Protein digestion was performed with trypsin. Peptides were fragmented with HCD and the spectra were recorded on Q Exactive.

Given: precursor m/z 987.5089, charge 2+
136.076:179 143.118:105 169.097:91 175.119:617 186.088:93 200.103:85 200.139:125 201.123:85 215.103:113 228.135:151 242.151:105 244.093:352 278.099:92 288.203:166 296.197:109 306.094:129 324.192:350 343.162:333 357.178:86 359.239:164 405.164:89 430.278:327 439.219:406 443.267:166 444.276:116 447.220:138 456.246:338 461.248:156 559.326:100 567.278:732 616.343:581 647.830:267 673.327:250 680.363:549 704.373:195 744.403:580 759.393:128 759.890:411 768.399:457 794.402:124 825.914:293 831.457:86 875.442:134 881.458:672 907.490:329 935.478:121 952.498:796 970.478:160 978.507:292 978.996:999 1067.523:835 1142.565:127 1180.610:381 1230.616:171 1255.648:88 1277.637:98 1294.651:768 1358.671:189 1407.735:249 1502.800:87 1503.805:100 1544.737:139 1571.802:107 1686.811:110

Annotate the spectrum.
- 175.12: y1 +R
- 288.20: y2 +I
- 359.24: y3 +A
- 430.28: y4 +A
- 559.33: y5 +E
- 616.34: y6 +G
- 744.40: y7 +Q
- 881.46: y8 +H
- 952.50: y9 +A
- 1067.52: y10 +D
- 1180.61: y11 +L
- 1294.65: y12 +N
- 647.83: y12^2+
- 1407.74: y13 +L
- 704.37: y13^2+
- 768.40: y14^2+ +Q
- 825.91: y15^2+ +D
- 875.44: y16^2+ +V
- 324.19: b3 +(pyro)-QLV
- 439.22: b4 +D
- 567.28: b5 +Q
- 680.36: b6 +L
- 794.40: b7 +N
- 907.49: b8 +L
- 1230.62: b11 +DAH
- 1358.67: b12 +Q
- 1544.74: b14 +GE
- 1686.81: b16 +AA
- 935.48: y9-NH3
- 1277.64: y12-NH3
- 759.39: y14-H2O^2+
- 759.89: y14-NH3^2+
- 296.20: a3
- 978.51: prec-H2O^2+
- 979.00: prec-NH3^2+
- 186.09: QG internal
- 200.14: LN-CO internal
- 215.10: VD internal
- 228.14: LN internal
- 242.15: QL internal
- 244.09: DQ internal
- 343.16: VDQ internal
- 357.18: DQL internal
- 456.25: LVDQ internal

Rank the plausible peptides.
(pyro)-QLVDQLNLDAHQGEAAIR (prob. 99%)

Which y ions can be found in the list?
y1, y2, y3, y4, y5, y6, y7, y8, y9, y10, y11, y12, y13, y14, y15 and y16.

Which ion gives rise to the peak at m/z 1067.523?
The peak at m/z 1067.523 comes from y10, that is, the last 10 residues (DAHQGEAAIR), charge 1+.

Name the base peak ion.
The signal at m/z 978.996 is annotated prec-NH3^2+: the whole peptide after loss of ammonia.